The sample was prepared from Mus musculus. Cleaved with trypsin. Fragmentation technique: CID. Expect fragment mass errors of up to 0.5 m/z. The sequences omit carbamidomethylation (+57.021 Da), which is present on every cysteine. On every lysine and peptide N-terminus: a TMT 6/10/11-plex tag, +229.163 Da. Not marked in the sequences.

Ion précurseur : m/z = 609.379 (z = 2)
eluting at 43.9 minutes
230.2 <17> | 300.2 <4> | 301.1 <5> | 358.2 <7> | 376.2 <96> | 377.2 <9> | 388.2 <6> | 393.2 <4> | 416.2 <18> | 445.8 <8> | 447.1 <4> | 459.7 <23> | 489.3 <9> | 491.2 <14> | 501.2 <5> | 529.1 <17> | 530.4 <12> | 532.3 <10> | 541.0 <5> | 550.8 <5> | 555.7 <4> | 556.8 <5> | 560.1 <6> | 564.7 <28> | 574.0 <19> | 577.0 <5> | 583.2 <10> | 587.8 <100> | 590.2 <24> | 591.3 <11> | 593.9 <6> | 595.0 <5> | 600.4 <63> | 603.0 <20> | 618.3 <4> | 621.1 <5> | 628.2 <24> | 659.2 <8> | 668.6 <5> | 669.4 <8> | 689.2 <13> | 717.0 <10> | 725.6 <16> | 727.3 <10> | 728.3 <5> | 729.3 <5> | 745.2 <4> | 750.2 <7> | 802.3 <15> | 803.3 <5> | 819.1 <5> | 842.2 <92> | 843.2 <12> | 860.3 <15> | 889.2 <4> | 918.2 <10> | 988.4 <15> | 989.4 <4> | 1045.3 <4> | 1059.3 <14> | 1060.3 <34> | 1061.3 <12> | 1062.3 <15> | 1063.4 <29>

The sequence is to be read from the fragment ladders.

Given a precursor m/z of 609.379 and a charge of 2+, the neutral mass equals 1216.743 Da.

y series from the C-terminal end, starting value H2O + H+ (19.018):
y1 376.2: +357.2 = K(+229.16)
y2 491.2: +115.0 = D
y3 590.2: +99.0 = V
y4 689.2: +99.0 = V
y5 802.3: +113.1 = L/I
Subtracting the last y ion from MH+: 415.5 = possibly W, or A + D, or E + G, or S + V, after taking off the terminal +229.16 (order not shown)

Reading from the N-terminal end, the b series starts at a proton (1.007):
b ion 416.2: +415.2 = possibly W, or A + D, or E + G, or S + V, after taking off the terminal +229.16 (order not shown)
b ion 529.1: +112.9 = L/I
b ion 628.2: +99.1 = V
b ion 727.3: +99.1 = V
b ion 842.2: +114.9 = D
What remains between the final b ion and the whole peptide (MH+, less water)? 357.5 = K(+229.16)

Putting the steps together: [gap 415.2]LVVDK. This is not a full sequence. L stands for leucine or isoleucine, which have the same mass.

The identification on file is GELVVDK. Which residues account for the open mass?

- [+229.1629]-GE: calculated 415.227, observed 415.2
Calculated mass 1216.743 Da; observed 1216.743 Da.

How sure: strong
Labelled peaks: y(1) (376.2) | y(2) (491.2) | y(3) (590.2) | y(4) (689.2) | y(5) (802.3) | b(2) (416.2) | b(3) (529.1) | b(4) (628.2) | b(5) (727.3) | b(6) (842.2) | a(2) (388.2) | a(3) (501.2) | parent-18^2 (600.4) | y(1) 13C (377.2) | y(3) 13C (591.3) | b(5) 13C (728.3) | y(5) 13C (803.3) | b(6) 13C (843.2)